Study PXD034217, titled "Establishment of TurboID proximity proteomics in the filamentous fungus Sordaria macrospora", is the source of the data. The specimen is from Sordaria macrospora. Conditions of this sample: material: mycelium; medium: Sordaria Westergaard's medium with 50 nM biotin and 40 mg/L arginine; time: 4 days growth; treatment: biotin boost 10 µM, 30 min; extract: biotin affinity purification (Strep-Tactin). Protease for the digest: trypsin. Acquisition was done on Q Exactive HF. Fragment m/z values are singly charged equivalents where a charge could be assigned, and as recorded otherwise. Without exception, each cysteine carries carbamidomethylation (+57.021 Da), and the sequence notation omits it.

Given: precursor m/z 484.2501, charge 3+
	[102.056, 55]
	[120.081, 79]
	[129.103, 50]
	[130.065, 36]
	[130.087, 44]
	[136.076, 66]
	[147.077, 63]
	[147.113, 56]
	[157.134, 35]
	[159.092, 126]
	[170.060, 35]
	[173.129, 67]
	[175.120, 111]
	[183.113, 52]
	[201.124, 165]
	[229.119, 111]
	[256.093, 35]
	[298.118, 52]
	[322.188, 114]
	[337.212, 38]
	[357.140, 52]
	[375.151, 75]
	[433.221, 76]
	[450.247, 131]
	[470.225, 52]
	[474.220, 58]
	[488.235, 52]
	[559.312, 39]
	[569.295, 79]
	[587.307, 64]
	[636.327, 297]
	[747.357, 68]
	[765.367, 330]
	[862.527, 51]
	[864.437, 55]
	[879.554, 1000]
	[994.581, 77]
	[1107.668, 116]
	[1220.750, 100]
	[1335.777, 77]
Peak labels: 175.120: y1 | 322.188: y2 | 450.247: y3 | 636.327: y4 | 765.367: y5 | 864.437: y6 | 201.124: b2 | 474.220: b5 | 587.307: b6 | 433.221: y3-17 | 747.357: y5-18 | 183.113: b2-18 | 569.295: b6-18 | 173.129: a2 | 559.312: a6 | 229.119: internal DL | 375.151: internal TGTD | 102.056: E immonium | 120.081: F immonium | 159.092: W immonium
Assignment: VTGTDLVEWQFR (confidence 0.99)
PTMs: none
Elemental formula: C66H99N17O20
Theoretical neutral mass: 1449.7252 Da
Precursor error: +2.2 ppm
Backbone bonds with an ion: 8 of 11
From protein: Uncharacterized protein (SMACR_01282, A0A8S8ZXI4)
Position in protein: 354-365
Residues whose order the peaks leave open: V1-T2, G3-D5